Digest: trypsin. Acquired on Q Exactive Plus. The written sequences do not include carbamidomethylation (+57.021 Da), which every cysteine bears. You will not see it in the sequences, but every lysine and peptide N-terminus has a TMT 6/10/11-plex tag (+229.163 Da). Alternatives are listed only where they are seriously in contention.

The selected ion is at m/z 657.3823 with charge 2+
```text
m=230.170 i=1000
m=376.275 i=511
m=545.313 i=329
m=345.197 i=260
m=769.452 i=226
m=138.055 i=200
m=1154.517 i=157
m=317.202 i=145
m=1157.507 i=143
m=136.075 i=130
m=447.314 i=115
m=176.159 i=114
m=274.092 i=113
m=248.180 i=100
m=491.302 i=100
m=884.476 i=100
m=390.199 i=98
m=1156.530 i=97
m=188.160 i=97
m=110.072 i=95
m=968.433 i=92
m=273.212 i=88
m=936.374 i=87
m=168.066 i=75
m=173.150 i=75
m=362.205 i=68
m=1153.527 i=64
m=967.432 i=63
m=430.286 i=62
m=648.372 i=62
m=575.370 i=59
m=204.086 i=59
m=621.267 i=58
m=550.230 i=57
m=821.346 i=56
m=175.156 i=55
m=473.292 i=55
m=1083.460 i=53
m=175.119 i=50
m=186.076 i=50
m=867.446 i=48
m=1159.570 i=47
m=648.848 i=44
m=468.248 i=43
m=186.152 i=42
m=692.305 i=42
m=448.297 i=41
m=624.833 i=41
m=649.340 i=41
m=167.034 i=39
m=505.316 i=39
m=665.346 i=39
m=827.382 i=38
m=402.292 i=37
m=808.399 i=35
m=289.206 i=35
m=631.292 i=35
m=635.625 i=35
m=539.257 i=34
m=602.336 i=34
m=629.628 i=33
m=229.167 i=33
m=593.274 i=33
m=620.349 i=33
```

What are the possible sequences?
SIN(deam)GHQAK - secure

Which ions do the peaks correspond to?
ion	m/z
y1	376.275
y2	447.314
y3	575.370
y5	769.452
y6	884.476
b1	317.202
b2	430.286
b3	545.313
b4	602.336
b6	867.446
a1	289.206
a2	402.292
parent-H2O++	648.372
imm. H	110.072
intact tag	230.170

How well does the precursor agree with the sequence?
Taking 657.3825 as the calculated m/z, the error equals -0.3 ppm.

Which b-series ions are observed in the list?
b1, b2, b3, b4 and b6.

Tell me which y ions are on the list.
y1, y2, y3, y5 and y6.